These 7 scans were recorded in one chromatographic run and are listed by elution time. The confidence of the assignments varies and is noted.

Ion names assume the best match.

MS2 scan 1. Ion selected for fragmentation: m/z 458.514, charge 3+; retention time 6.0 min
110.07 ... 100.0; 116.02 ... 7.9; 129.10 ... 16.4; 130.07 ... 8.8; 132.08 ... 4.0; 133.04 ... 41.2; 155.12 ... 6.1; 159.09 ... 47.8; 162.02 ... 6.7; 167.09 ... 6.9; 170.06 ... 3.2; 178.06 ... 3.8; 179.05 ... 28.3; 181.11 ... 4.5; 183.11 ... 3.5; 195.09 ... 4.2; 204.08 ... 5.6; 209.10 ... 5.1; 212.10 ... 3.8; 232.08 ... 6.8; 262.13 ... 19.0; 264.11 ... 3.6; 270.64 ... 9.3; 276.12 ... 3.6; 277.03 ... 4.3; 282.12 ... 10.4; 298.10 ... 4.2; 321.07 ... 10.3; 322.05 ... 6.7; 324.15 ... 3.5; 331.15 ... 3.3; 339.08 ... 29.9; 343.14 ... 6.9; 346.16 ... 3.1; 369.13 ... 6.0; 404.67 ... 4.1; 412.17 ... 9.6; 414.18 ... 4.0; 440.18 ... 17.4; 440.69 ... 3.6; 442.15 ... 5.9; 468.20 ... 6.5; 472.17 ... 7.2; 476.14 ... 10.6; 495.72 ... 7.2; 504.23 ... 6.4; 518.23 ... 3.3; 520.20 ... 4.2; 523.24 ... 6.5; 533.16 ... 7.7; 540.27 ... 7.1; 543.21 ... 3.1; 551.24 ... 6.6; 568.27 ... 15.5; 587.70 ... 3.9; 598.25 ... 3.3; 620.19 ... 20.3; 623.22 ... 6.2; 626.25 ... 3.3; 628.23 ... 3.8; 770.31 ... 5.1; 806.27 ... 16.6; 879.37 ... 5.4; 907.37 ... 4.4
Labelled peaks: [(110.07, "immonium H"), (133.04, "immonium C(cam)"), (159.09, "immonium W"), (167.09, "internal-GH-CO"), (179.05, "y1"), (181.11, "internal-AH-CO"), (183.11, "b2-NH3"), (195.09, "internal-GH"), (204.08, "internal-AC(+57.02)-CO"), (209.10, "internal-AH"), (232.08, "internal-AC(+57.02)"), (264.11, "internal-SGH-H2O"), (276.12, "b5-NH3²⁺"), (282.12, "internal-SGH"), (298.10, "internal-HC(+57.02)"), (321.07, "y2-H2O"), (324.15, "internal-HW"), (339.08, "y2"), (343.14, "b3-NH3"), (369.13, "internal-C(+57.02)AH"), (414.18, "b4-NH3"), (440.69, "b8-H2O²⁺"), (442.15, "internal-SGHC(+57.02)"), (468.20, "internal-HWSG"), (472.17, "y7²⁺"), (476.14, "y3"), (518.23, "b9²⁺"), (533.16, "y4"), (540.27, "a5"), (551.24, "b5-NH3"), (568.27, "b5"), (587.70, "y9²⁺"), (598.25, "b10²⁺"), (620.19, "y5"), (623.22, "y10²⁺"), (806.27, "y6")]
Best hit: KAC(+57.02)AHWSGHC(+57.02)C(+57.02) (99%)
Bonds covered: 9 of 10 | From protein: Uromodulin (UMOD, P07911)

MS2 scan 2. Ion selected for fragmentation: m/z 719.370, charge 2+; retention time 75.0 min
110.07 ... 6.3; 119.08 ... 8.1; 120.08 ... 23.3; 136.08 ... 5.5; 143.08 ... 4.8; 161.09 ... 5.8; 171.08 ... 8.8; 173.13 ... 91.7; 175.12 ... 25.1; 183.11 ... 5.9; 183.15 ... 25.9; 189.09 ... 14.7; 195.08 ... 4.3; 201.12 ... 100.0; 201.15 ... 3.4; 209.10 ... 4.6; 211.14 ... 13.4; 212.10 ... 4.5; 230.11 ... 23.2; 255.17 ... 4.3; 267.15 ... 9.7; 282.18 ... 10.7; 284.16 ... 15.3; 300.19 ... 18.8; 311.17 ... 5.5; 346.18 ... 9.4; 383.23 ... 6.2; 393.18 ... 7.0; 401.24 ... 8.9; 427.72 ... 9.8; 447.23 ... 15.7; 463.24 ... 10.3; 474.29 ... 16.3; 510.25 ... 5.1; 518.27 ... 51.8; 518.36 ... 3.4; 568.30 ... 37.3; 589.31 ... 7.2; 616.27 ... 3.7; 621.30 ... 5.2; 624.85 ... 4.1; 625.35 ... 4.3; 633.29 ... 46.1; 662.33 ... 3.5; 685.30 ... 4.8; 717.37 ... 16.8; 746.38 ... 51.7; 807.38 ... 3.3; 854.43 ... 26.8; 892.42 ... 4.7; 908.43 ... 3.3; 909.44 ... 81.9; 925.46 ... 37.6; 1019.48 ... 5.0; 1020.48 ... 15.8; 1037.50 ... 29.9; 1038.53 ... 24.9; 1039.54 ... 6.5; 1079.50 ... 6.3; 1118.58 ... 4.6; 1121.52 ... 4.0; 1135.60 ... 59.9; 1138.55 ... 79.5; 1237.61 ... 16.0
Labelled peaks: [(136.08, "immonium Y"), (173.13, "a2"), (175.12, "y1"), (183.11, "b2-H2O"), (201.12, "b2"), (212.10, "internal-TQ-H2O"), (230.11, "internal-TQ"), (282.18, "b3-H2O"), (300.19, "b3"), (346.18, "y3"), (383.23, "b4-H2O"), (393.18, "internal-TQY"), (401.24, "b4"), (447.23, "y4"), (510.25, "y9-H2O²⁺"), (518.27, "y5"), (616.27, "y6-NH3"), (633.29, "y6"), (746.38, "y7"), (892.42, "y8-NH3"), (909.44, "y8"), (1019.48, "y9-H2O"), (1020.48, "y9-NH3"), (1037.50, "y9"), (1121.52, "y10-NH3"), (1138.55, "y10"), (1237.61, "y11")]
Best hit: SLVTQYLN(+0.98)ATGNR (99%)
Bonds covered: 10 of 12 | From protein: Amino acid transporter heavy chain SLC3A2 (SLC3A2, P08195)

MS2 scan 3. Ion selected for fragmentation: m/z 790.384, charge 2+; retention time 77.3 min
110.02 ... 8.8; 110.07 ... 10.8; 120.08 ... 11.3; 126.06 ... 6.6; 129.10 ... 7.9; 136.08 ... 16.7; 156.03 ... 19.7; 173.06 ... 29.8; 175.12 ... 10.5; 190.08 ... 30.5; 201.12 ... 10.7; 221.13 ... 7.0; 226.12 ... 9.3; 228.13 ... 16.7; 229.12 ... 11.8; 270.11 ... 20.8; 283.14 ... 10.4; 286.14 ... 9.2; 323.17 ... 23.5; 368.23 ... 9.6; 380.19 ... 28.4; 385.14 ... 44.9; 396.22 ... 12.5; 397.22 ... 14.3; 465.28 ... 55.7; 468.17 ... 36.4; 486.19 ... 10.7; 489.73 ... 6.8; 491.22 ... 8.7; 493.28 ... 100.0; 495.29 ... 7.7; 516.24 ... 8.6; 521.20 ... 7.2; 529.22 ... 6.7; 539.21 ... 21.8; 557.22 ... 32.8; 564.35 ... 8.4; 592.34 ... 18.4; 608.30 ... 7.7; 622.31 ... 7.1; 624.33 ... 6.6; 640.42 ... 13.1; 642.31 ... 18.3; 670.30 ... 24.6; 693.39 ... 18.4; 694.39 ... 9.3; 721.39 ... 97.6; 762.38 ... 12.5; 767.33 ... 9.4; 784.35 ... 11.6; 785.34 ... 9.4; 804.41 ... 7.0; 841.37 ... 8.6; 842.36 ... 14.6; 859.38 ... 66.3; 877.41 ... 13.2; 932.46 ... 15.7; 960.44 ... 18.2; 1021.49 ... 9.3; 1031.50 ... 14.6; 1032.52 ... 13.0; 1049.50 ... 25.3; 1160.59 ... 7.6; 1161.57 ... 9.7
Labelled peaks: [(173.06, "y2-NH3"), (190.08, "y2"), (201.12, "a2"), (229.12, "b2"), (270.11, "internal-PGD"), (283.14, "internal-PQG"), (286.14, "y3-NH3"), (323.17, "internal-PPQ"), (380.19, "internal-PPQG"), (385.14, "internal-PGDD"), (396.22, "internal-PQGI"), (486.19, "internal-PGDDT"), (493.28, "internal-PPQGI"), (557.22, "internal-PGDDTA"), (608.30, "b6"), (693.39, "a7"), (721.39, "b7"), (841.37, "y9-H2O"), (842.36, "y9-NH3"), (859.38, "y9")]
Best hit: VEPPQGIPGDDTALNG (85%)
Bonds covered: 4 of 15 | From protein: Vitelline membrane outer layer protein 1 homolog (VMO1, Q7Z5L0)

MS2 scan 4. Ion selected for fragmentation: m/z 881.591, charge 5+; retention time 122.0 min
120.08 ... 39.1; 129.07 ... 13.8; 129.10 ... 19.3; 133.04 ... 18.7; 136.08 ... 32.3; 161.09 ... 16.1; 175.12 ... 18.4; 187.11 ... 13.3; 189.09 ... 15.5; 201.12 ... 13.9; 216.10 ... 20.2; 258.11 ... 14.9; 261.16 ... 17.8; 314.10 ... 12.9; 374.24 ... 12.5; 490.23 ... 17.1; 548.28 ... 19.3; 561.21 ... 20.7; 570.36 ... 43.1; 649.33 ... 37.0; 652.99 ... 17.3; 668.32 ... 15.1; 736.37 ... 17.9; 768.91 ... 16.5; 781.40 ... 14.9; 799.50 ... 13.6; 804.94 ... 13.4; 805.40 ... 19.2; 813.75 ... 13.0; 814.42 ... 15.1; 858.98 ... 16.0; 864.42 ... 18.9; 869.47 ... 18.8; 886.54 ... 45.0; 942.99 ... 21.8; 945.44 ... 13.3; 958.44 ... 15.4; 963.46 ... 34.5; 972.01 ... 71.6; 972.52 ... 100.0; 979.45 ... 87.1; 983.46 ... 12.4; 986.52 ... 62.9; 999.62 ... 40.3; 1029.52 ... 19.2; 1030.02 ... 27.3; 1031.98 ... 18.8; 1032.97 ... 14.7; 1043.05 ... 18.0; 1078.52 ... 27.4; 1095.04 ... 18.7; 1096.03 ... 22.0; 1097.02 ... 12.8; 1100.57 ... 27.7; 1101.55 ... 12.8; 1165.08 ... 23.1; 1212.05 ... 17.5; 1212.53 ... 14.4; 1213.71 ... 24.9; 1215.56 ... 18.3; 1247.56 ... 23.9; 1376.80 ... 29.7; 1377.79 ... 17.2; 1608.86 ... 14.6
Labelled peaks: [(120.08, "immonium F"), (133.04, "immonium C(cam)"), (136.08, "immonium Y"), (175.12, "y1"), (490.23, "b8²⁺"), (548.28, "b4"), (649.33, "b5"), (668.32, "y5"), (736.37, "b6"), (781.40, "y6"), (864.42, "b7"), (958.44, "y15²⁺"), (979.45, "b8"), (983.46, "y8"), (1031.98, "y16²⁺"), (1078.52, "b9")]
Best hit: RYN(+0.98)LTSQDVGSGTSN(+0.98)NSQAC(+57.02)AQFLEQYFHDSDLAQFM(+15.99)R (25%) / RYN(+0.98)LTSQDVGSGTSNN(+0.98)SQAC(+57.02)AQFLEQYFHDSDLAQFM(+15.99)R (20%) / RYN(+0.98)LTSQDVGSGTSNNSQAC(+57.02)AQFLEQYFHDSDLAQFM(+15.99)R selected as M+1 (20%) / RYN(+0.98)LTSQDVGSGTSNNSQAC(+57.02)AQ(+0.98)FLEQYFHDSDLAQFM(+15.99)R (15%)

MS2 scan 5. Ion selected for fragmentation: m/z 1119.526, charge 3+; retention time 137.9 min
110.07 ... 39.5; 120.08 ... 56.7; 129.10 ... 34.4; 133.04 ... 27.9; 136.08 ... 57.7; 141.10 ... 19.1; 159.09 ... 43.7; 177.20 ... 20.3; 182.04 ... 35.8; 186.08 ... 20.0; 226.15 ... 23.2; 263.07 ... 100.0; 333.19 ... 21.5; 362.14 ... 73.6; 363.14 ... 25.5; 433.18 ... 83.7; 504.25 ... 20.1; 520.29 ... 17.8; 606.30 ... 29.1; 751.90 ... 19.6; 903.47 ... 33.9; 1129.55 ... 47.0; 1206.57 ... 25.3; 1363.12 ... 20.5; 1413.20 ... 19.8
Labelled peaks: [(110.07, "immonium H"), (120.08, "immonium F"), (129.10, "y1-H2O"), (133.04, "immonium C(cam)"), (159.09, "immonium W"), (263.07, "b2"), (333.19, "y2"), (362.14, "b3"), (433.18, "b4"), (606.30, "y4"), (903.47, "y7"), (1129.55, "y9"), (1363.12, "y23²⁺")]
Best hit: DM(+15.99)VAVVGEQFTLEC(+57.02)GPPWGHPEPTVSWWK selected as M+1 (90%)
Bonds covered: 8 of 28 | From protein: Roundabout homolog 4 (ROBO4, Q8WZ75)

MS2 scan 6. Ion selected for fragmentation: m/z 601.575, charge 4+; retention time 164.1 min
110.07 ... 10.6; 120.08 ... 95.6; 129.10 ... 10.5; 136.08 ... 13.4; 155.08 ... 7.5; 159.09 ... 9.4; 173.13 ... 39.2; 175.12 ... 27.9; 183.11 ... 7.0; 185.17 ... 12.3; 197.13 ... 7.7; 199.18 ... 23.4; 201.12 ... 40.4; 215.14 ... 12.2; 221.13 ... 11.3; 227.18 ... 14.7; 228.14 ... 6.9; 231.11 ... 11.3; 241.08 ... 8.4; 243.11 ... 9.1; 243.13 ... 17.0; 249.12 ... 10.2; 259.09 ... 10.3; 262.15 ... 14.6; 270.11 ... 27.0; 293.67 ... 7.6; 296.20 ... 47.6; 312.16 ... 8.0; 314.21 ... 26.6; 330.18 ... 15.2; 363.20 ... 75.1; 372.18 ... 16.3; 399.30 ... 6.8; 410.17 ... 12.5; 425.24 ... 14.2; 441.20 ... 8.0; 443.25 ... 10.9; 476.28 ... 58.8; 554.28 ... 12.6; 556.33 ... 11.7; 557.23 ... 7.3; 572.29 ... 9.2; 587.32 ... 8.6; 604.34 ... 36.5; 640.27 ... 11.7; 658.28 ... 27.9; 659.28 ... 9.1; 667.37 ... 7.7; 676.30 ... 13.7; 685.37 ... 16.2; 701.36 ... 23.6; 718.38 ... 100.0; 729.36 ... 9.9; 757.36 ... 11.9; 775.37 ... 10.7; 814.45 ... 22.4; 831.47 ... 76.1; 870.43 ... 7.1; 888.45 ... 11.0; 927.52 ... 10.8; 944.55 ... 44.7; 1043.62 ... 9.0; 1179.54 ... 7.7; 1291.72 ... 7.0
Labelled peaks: [(120.08, "immonium F"), (155.08, "internal-PG"), (173.13, "a2"), (175.12, "y1"), (183.11, "b2-H2O"), (197.13, "internal-LT-H2O"), (199.18, "internal-LL-CO"), (201.12, "b2"), (215.14, "internal-LT"), (221.13, "internal-TF-CO"), (227.18, "internal-LL"), (228.14, "internal-LN"), (231.11, "internal-TF-H2O"), (241.08, "internal-EE-H2O"), (243.11, "internal-NQ"), (243.13, "internal-LE"), (249.12, "internal-TF"), (259.09, "internal-EE"), (262.15, "y2"), (270.11, "internal-PGN(+0.98)"), (293.67, "y5-H2O²⁺"), (296.20, "b3-H2O"), (314.21, "b3"), (363.20, "y3"), (372.18, "internal-LEE"), (443.25, "internal-SLLE"), (476.28, "y4"), (556.33, "b5"), (587.32, "y5-NH3"), (604.34, "y5"), (667.37, "b6-H2O"), (685.37, "b6"), (701.36, "y6-NH3"), (718.38, "y6"), (814.45, "y7-NH3"), (831.47, "y7"), (927.52, "y8-NH3"), (944.55, "y8"), (1043.62, "y9"), (1291.72, "y11")]
Best hit: LSLLEEPGN(+0.98)GTFTVILNQLTSR (90%)
Bonds covered: 14 of 21 | From protein: Polymeric immunoglobulin receptor (PIGR, P01833)

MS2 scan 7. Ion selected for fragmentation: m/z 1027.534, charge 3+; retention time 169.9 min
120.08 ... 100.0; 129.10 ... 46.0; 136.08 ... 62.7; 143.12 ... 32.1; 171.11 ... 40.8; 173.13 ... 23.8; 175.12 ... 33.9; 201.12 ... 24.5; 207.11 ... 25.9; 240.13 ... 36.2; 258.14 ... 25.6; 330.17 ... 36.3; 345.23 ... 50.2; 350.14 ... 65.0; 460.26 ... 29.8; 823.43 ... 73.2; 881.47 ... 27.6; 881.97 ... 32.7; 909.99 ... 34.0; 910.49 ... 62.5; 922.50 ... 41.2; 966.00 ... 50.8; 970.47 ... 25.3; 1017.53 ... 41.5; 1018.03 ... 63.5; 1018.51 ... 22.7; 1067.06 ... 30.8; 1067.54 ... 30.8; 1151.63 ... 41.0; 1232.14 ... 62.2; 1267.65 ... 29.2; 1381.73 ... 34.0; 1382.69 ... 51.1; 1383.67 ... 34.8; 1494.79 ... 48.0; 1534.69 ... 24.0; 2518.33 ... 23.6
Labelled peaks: [(120.08, "immonium F"), (136.08, "immonium Y"), (143.12, "a2"), (171.11, "b2"), (173.13, "internal-LS-CO"), (175.12, "y1"), (201.12, "internal-LS"), (240.13, "b3-H2O"), (258.14, "b3"), (330.17, "internal-SLE"), (345.23, "y3"), (350.14, "internal-SFD"), (823.43, "y7"), (881.47, "y16²⁺"), (881.97, "y16²⁺ 13C"), (909.99, "y17²⁺"), (910.49, "y17²⁺ 13C"), (922.50, "y8"), (1017.53, "y19²⁺"), (1018.03, "y19²⁺ 13C"), (1067.06, "y20²⁺"), (1151.63, "y10"), (1494.79, "y13")]
Best hit: GLSFDVSLEVSQGPGLLN(+0.98)DTKVYTVDLGR (60%)

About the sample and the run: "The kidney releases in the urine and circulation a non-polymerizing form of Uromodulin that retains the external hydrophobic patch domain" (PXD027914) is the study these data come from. The analysed material came from Homo sapiens. Conditions of this sample: material: urine; method: Orbitrap Exploris 480, FAIMS 3 compensation voltages, 180 min gradient. Digestion: trypsin. The technique used to fragment the peptides was HCD.